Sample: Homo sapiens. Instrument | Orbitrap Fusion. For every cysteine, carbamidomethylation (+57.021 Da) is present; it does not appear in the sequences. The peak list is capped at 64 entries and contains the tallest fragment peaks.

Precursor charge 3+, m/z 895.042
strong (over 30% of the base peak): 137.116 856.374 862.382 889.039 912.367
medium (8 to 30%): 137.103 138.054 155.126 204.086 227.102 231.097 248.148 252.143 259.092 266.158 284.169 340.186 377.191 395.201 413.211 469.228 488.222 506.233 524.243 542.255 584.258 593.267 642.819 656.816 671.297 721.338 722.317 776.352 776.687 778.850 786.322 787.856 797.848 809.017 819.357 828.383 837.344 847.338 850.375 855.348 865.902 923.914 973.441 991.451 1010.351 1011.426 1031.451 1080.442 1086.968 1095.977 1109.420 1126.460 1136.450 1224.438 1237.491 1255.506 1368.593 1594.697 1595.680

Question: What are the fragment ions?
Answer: 155.126 is y_1, 284.169 is y_2, 413.211 is y_3, 542.255 is y_4, 671.297 is y_5, 786.322 is y_6, 1010.351 is y_8, 1109.420 is y_9, 1224.438 is y_10, 1080.442 is y_18²⁺, 809.017 is y_20³⁺, 259.092 is b_2, 395.201 is b_3, 524.243 is b_4, 855.348 is b_7, 991.451 is b_8, 787.856 is b_13²⁺, 865.902 is b_15²⁺, 137.116 is y_1-H2O, 266.158 is y_2-H2O, 912.367 is y_8-H3PO4, 1011.426 is y_9-H3PO4, 1126.460 is y_10-H3PO4, 1255.506 is y_11-H3PO4, 1368.593 is y_12-H3PO4, 1594.697 is y_14-H3PO4, 797.848 is y_14-H3PO4²⁺, 1031.451 is y_18-H3PO4²⁺, 1095.977 is y_19-H3PO4²⁺, 1136.450 is y_19-NH3²⁺, 377.191 is b_3-H2O, 506.233 is b_4-H2O, 593.267 is b_5-H2O, 722.317 is b_6-H2O, 837.344 is b_7-H2O, 973.441 is b_8-H2O, 656.816 is b_11-H2O²⁺, 721.338 is b_12-H2O²⁺, 778.850 is b_13-H2O²⁺, 828.383 is b_14-H2O²⁺, 1086.968 is b_19-H3PO4²⁺, 231.097 is a_2, 862.382 is parent-H3PO4³⁺, 889.039 is parent-H2O³⁺, 227.102 is internal PE, 252.143 is internal DK(+8.01), 340.186 is internal PEI, 469.228 is internal PEIE, 584.258 is internal PEIED, 1595.680 is y_14-H3PO4 iso1

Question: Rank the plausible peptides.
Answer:
- EEK(+8.01)ESEDK(+8.01)PEIEDVGS(+79.97)DEEEEK(+8.01): 99%